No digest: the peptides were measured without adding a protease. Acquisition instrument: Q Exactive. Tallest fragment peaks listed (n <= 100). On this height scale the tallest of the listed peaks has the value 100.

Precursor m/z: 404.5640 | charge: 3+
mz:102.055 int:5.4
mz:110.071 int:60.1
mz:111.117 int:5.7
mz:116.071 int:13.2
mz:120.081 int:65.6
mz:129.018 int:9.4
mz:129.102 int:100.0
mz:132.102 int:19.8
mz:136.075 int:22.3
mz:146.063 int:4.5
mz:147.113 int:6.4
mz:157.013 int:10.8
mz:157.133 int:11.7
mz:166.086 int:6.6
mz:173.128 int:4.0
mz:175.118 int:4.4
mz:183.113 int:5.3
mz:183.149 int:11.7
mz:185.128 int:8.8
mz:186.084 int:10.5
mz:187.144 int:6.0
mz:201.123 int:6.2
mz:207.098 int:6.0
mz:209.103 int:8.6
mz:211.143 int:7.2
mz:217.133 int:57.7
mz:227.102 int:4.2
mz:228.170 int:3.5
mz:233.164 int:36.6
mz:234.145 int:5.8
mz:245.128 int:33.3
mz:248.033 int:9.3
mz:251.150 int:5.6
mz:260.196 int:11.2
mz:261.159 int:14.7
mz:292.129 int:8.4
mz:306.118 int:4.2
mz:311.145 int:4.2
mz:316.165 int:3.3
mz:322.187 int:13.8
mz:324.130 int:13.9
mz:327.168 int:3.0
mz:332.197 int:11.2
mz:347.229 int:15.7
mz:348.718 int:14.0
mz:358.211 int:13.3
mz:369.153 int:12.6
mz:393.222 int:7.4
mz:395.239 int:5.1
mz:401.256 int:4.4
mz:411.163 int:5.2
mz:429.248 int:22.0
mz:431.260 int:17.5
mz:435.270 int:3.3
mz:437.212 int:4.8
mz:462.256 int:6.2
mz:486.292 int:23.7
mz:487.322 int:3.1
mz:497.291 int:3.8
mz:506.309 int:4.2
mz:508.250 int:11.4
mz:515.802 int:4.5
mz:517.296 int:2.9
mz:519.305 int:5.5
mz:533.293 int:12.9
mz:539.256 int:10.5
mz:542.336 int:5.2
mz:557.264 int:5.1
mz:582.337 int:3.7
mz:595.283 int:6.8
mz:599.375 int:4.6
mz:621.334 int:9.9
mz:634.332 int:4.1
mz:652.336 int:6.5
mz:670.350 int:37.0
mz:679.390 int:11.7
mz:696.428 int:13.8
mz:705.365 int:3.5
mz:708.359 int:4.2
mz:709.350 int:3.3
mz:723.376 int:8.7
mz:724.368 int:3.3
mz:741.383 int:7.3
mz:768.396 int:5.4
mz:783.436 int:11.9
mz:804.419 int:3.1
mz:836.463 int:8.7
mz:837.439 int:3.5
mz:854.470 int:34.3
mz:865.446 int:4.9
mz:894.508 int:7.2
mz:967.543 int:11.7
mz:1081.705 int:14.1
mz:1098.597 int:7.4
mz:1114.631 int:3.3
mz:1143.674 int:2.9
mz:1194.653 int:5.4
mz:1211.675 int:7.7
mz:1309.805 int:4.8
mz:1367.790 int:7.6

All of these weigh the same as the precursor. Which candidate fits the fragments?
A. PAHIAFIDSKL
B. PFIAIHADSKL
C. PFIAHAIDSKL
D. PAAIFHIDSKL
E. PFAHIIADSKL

The answer is B, PFIAIHADSKL.

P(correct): 0.99
Peak labels:
imm(F)	120.081
imm(H)	110.071
a2	217.133
y6	670.350
y8	854.470
b2	245.128
b4	429.248
y1	132.102
y3	347.229
int(HAD)	324.130
int(AIH)	322.187
b3	358.211
y5	533.293
y7	783.436
b6	679.390
y2	260.196
int(FIA)	332.197
y8-H2O	836.463
parent	1211.675
int(AIHA)	393.222
y6-H2O	652.336
y4	462.256
b5	542.336
int(HADS)	411.163
b8	865.446
int(IHAD)	437.212
a4	401.256
y8-NH3	837.439
y10	1114.631
int(IAIH)	435.270
y6-NH3 2+	327.168